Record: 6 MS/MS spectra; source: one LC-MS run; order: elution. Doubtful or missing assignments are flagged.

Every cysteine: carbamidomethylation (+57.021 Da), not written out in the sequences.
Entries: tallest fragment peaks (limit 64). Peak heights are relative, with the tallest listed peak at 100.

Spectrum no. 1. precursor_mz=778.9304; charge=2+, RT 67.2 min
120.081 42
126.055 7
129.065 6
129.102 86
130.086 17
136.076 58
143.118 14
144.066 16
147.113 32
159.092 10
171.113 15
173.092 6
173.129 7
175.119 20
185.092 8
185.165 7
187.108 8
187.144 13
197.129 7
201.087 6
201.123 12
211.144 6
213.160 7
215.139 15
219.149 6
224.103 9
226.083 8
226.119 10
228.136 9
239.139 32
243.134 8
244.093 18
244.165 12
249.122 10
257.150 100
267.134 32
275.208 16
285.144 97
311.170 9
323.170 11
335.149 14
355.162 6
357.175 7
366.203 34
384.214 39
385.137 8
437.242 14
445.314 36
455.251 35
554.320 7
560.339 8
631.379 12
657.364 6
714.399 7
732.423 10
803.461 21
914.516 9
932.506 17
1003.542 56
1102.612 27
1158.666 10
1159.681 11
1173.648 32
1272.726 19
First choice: [+42.0106]-EIVAVAEATADGIKK
How sure: fair, 65%
Lower-ranked matches: something else, speculative, 35%
Peak identities:
120.081 42 ?
126.055 7 ?
129.065 6 ?
129.102 86 y(1)-H2O
130.086 17 y(1)-NH3
136.076 58 ?
143.118 14 int. VA-CO
144.066 16 a(1)
147.113 32 y(1)
159.092 10 ?
171.113 15 int. VA
173.092 6 int. AT
173.129 7 ?
175.119 20 ?
185.092 8 ?
185.165 7 int. IV-CO
187.108 8 ?
187.144 13 ?
197.129 7 ?
201.087 6 int. AE
201.123 12 ?
211.144 6 ?
213.160 7 int. IV
215.139 15 ?
219.149 6 ?
224.103 9 ?
226.083 8 ?
226.119 10 ?
228.136 9 ?
239.139 32 ?
243.134 8 ?
244.093 18 int. ADG
244.165 12 ?
249.122 10 ?
257.150 100 a(2)
267.134 32 b(2)-H2O
275.208 16 y(2)
285.144 97 b(2)
311.170 9 ?
323.170 11 ?
335.149 14 ?
355.162 6 ?
357.175 7 int. ADGI
366.203 34 b(3)-H2O
384.214 39 b(3)
385.137 8 ?
437.242 14 b(4)-H2O
445.314 36 y(4)
455.251 35 b(4)
554.320 7 b(5)
560.339 8 y(5)
631.379 12 y(6)
657.364 6 ?
714.399 7 ?
732.423 10 y(7)
803.461 21 y(8)
914.516 9 ?
932.506 17 y(9)
1003.542 56 y(10)
1102.612 27 y(11)
1158.666 10 ?
1159.681 11 ?
1173.648 32 y(12)
1272.726 19 y(13)

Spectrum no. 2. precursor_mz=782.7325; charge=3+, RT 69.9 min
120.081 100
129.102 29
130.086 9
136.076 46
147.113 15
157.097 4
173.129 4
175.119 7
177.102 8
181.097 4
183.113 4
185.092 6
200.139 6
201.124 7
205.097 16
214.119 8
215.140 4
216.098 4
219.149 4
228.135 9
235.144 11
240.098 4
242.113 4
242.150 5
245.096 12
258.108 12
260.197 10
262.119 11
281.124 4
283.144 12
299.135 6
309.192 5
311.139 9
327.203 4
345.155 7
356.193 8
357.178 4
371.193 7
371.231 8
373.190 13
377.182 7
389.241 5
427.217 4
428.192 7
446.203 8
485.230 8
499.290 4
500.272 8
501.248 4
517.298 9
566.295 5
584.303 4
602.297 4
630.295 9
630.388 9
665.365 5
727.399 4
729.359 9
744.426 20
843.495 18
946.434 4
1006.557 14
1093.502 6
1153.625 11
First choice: FGGTTPM[+15.9949]KQEVFYVNLQEIK via the M+1 peak
How sure: firm, 98%
Modified residues: oxidation on M7
Elemental formula: C107H165N25O32S
Protein's organism: Treponema denticola
Residues the ladder does not order: F1-G2, T4-E10
Peak identities:
120.081 100 immonium F
129.102 29 y(1)-H2O
130.086 9 y(1)-NH3
136.076 46 immonium Y
147.113 15 y(1)
157.097 4 ?
173.129 4 ?
175.119 7 ?
177.102 8 a(2)
181.097 4 ?
183.113 4 ?
185.092 6 ?
200.139 6 int. NL-CO
201.124 7 ?
205.097 16 b(2)
214.119 8 int. VN
215.140 4 ?
216.098 4 int. GGT
219.149 4 ?
228.135 9 int. NL
235.144 11 ?
240.098 4 int. QE-H2O
242.113 4 ?
242.150 5 int. LQ
245.096 12 int. PM[+15.9949]
258.108 12 int. QE
260.197 10 y(2)
262.119 11 b(3)
281.124 4 ?
283.144 12 int. FY-CO
299.135 6 ?
309.192 5 ?
311.139 9 int. FY
327.203 4 int. VNL
345.155 7 b(4)-H2O
356.193 8 int. NLQ
357.178 4 int. QEV
371.193 7 int. LQE
371.231 8 y(3)-H2O
373.190 13 int. PM[+15.9949]K
377.182 7 int. YVN
389.241 5 y(3)
427.217 4 ?
428.192 7 ?
446.203 8 b(5)-H2O
485.230 8 ?
499.290 4 y(4)-H2O
500.272 8 y(4)-NH3
501.248 4 int. PM[+15.9949]KQ
517.298 9 y(4)
566.295 5 ?
584.303 4 ?
602.297 4 ?
630.295 9 int. PM[+15.9949]KQE
630.388 9 y(5)
665.365 5 ?
727.399 4 y(6)-NH3
729.359 9 int. PM[+15.9949]KQEV
744.426 20 y(6)
843.495 18 y(7)
946.434 4 ?
1006.557 14 y(8)
1093.502 6 b(10)
1153.625 11 y(9)

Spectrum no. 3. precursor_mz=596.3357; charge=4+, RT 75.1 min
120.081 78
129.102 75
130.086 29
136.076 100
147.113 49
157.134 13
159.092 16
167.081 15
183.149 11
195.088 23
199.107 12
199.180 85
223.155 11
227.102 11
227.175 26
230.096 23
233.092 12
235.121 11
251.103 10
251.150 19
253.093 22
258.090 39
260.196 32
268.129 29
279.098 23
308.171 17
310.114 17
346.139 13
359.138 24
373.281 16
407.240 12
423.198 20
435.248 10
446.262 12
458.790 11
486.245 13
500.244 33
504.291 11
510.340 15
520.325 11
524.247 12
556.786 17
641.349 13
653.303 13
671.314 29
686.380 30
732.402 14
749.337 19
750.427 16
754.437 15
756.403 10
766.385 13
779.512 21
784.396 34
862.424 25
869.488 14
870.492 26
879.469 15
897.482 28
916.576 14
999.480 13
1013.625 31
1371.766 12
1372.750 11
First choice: LLLGHDTFIPCTPHGVIHLLK via the M+1 peak
How sure: firm, 99%
Modified residues: only the fixed ones
Elemental formula: C111H177N29O27S
Protein's organism: Treponema denticola
Residues the ladder does not order: L3-F8, P10-T12, G15-I17
Peak identities:
120.081 78 immonium F
129.102 75 y(1)-H2O
130.086 29 y(1)-NH3
136.076 100 ?
147.113 49 y(1)
157.134 13 ?
159.092 16 ?
167.081 15 ?
183.149 11 ?
195.088 23 ?
199.107 12 ?
199.180 85 a(2)
223.155 11 ?
227.102 11 ?
227.175 26 b(2)
230.096 23 ?
233.092 12 ?
235.121 11 ?
251.103 10 ?
251.150 19 ?
253.093 22 ?
258.090 39 ?
260.196 32 y(2)
268.129 29 ?
279.098 23 ?
308.171 17 int. LGH
310.114 17 int. GHD
346.139 13 ?
359.138 24 int. PCT
373.281 16 y(3)
407.240 12 int. HGVI
423.198 20 int. LGHD
435.248 10 ?
446.262 12 ?
458.790 11 y(8)++
486.245 13 ?
500.244 33 ?
504.291 11 int. PHGVI
510.340 15 y(4)
520.325 11 ?
524.247 12 ?
556.786 17 ?
641.349 13 int. PHGVIH
653.303 13 ?
671.314 29 ?
686.380 30 y(12)++
732.402 14 b(7)-H2O
749.337 19 ?
750.427 16 ?
754.437 15 ?
756.403 10 ?
766.385 13 ?
779.512 21 y(7)
784.396 34 ?
862.424 25 ?
869.488 14 a(8)
870.492 26 a(8) 13C
879.469 15 b(8)-H2O
897.482 28 b(8)
916.576 14 y(8)
999.480 13 ?
1013.625 31 y(9)
1371.766 12 y(12)
1372.750 11 ?

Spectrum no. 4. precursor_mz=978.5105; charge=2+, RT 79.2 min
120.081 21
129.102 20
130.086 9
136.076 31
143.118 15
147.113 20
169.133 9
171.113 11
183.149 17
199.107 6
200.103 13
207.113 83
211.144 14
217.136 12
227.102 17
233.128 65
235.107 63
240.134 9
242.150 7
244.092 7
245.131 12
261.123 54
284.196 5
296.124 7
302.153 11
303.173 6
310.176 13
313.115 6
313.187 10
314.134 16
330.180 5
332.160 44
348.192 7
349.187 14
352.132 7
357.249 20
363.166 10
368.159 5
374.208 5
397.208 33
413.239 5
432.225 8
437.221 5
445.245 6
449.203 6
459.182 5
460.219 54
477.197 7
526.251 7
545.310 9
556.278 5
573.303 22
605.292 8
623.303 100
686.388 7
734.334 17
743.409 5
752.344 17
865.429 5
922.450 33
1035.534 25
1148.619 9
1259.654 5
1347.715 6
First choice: SFLPYAQILGIEPESYK via the M+1 peak
How sure: firm, 99%
Modified residues: none
Elemental formula: C93H139N19O27
Protein's organism: Treponema denticola
Residues the ladder does not order: S1-F2, A6-Q7
Peak identities:
120.081 21 immonium F
129.102 20 y(1)-H2O
130.086 9 y(1)-NH3
136.076 31 immonium Y
143.118 15 int. LG-CO
147.113 20 y(1)
169.133 9 ?
171.113 11 int. LG
183.149 17 int. LP-CO
199.107 6 int. EP-CO
200.103 13 int. AQ
207.113 83 a(2)
211.144 14 int. LP
217.136 12 ?
227.102 17 int. EP
233.128 65 int. PY-CO
235.107 63 b(2)
240.134 9 ?
242.150 7 int. QI
244.092 7 ?
245.131 12 ?
261.123 54 int. PY
284.196 5 int. ILG
296.124 7 int. PES-H2O
302.153 11 ?
303.173 6 ?
310.176 13 y(2)
313.115 6 ?
313.187 10 int. AQI
314.134 16 int. PES
330.180 5 b(3)-H2O
332.160 44 int. PYA
348.192 7 b(3)
349.187 14 ?
352.132 7 ?
357.249 20 ?
363.166 10 int. YAQ
368.159 5 ?
374.208 5 int. LPY
397.208 33 y(3)
413.239 5 int. LGIE
432.225 8 ?
437.221 5 ?
445.245 6 b(4)
449.203 6 ?
459.182 5 ?
460.219 54 int. PYAQ
477.197 7 int. PESY
526.251 7 y(4)
545.310 9 ?
556.278 5 ?
573.303 22 int. PYAQI
605.292 8 y(5)-H2O
623.303 100 y(5)
686.388 7 int. PYAQIL
734.334 17 y(6)-H2O
743.409 5 ?
752.344 17 y(6)
865.429 5 y(7)
922.450 33 y(8)
1035.534 25 y(9)
1148.619 9 y(10)
1259.654 5 y(11)-NH3
1347.715 6 y(12)

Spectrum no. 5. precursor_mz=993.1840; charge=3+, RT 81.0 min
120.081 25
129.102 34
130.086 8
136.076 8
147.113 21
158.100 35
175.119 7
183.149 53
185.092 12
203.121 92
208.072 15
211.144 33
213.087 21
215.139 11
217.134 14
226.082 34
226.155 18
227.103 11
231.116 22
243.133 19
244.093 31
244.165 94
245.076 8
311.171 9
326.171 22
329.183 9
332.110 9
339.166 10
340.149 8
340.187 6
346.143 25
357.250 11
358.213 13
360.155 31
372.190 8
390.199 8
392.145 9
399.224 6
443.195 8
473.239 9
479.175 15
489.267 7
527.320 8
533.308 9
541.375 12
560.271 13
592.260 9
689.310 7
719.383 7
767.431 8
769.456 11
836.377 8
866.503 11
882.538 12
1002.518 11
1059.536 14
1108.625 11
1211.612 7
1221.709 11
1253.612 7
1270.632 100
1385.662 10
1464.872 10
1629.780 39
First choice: MVDPIFSDEFLMSPEIKDIAVLEIPK via the M+1 peak
How sure: good, 90%
Modified residues: none
Elemental formula: C137H218N28O41S2
Protein's organism: Treponema denticola
Residues the ladder does not order: M1-V2, I5-S13, P14-E23
Peak identities:
120.081 25 immonium F
129.102 34 y(1)-H2O
130.086 8 y(1)-NH3
136.076 8 ?
147.113 21 y(1)
158.100 35 ?
175.119 7 ?
183.149 53 ?
185.092 12 ?
203.121 92 a(2)
208.072 15 ?
211.144 33 ?
213.087 21 ?
215.139 11 ?
217.134 14 ?
226.082 34 ?
226.155 18 y(2)-H2O
227.103 11 ?
231.116 22 b(2)
243.133 19 ?
244.093 31 ?
244.165 94 y(2)
245.076 8 ?
311.171 9 ?
326.171 22 int. DPI
329.183 9 ?
332.110 9 int. SDE
339.166 10 ?
340.149 8 ?
340.187 6 int. PEI
346.143 25 b(3)
357.250 11 y(3)
358.213 13 int. PIF
360.155 31 ?
372.190 8 int. EFL-H2O
390.199 8 int. EFL
392.145 9 int. DEF
399.224 6 int. DIAV
443.195 8 b(4)
473.239 9 int. DPIF
479.175 15 int. FSDE
489.267 7 ?
527.320 8 ?
533.308 9 ?
541.375 12 ?
560.271 13 int. PIFSD
592.260 9 ?
689.310 7 int. PIFSDE
719.383 7 ?
767.431 8 ?
769.456 11 ?
836.377 8 ?
866.503 11 ?
882.538 12 ?
1002.518 11 ?
1059.536 14 ?
1108.625 11 ?
1211.612 7 ?
1221.709 11 ?
1253.612 7 ?
1270.632 100 ?
1385.662 10 ?
1464.872 10 y(13)
1629.780 39 ?

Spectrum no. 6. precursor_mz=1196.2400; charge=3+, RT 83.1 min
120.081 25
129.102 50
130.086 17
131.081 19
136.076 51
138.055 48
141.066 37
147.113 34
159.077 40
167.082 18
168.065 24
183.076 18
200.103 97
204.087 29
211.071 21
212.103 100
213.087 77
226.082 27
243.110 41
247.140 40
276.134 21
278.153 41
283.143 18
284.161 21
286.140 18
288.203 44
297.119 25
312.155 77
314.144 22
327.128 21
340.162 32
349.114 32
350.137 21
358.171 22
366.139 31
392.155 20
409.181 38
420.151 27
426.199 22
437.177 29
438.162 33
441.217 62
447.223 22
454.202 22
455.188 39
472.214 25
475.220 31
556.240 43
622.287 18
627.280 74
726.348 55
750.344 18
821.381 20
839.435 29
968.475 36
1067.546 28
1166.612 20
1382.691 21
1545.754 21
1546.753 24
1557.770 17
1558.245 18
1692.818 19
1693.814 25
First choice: GTAQNPDVYFQAAEASNKFYTDVVEIVADYMK via the M+2 peak
How sure: good, 95%
Modified residues: none
Elemental formula: C161H238N38O53S
Protein's organism: Treponema denticola
Residues the ladder does not order: G1-T2, A3-Q4, P6-K18, T21-D22
Peak identities:
120.081 25 immonium F
129.102 50 y(1)-H2O
130.086 17 y(1)-NH3
131.081 19 a(2)
136.076 51 immonium Y
138.055 48 ?
141.066 37 b(2)-H2O
147.113 34 y(1)
159.077 40 b(2)
167.082 18 ?
168.065 24 ?
183.076 18 ?
200.103 97 int. AQ
204.087 29 ?
211.071 21 ?
212.103 100 b(3)-H2O
213.087 77 int. PD
226.082 27 ?
243.110 41 int. QN
247.140 40 ?
276.134 21 int. FQ
278.153 41 y(2)
283.143 18 ?
284.161 21 ?
286.140 18 int. VAD
288.203 44 ?
297.119 25 ?
312.155 77 int. PDV
314.144 22 y(5)++
327.128 21 int. NPD
340.162 32 b(4)-H2O
349.114 32 ?
350.137 21 int. ADY
358.171 22 b(4)
366.139 31 ?
392.155 20 ?
409.181 38 ?
420.151 27 ?
426.199 22 int. NPDV
437.177 29 ?
438.162 33 ?
441.217 62 y(3)
447.223 22 ?
454.202 22 b(5)-H2O
455.188 39 b(5)-NH3
472.214 25 b(5)
475.220 31 int. PDVY
556.240 43 y(4)
622.287 18 int. PDVYF
627.280 74 y(5)
726.348 55 y(6)
750.344 18 int. PDVYFQ
821.381 20 ?
839.435 29 y(7)
968.475 36 y(8)
1067.546 28 y(9)
1166.612 20 y(10)
1382.691 21 y(12)
1545.754 21 y(13)
1546.753 24 y(13) 13C
1557.770 17 ?
1558.245 18 ?
1692.818 19 y(14)
1693.814 25 y(14) 13C

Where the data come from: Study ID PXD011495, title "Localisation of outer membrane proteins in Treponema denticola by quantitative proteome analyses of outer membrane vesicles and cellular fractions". Taxon: Treponema denticola ATCC 35405. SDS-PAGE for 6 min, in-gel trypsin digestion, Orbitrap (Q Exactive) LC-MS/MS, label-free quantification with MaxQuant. Sample conditions: strain: ATCC 35405. Enzymatic digestion was performed using trypsin. MS/MS acquired on Q Exactive.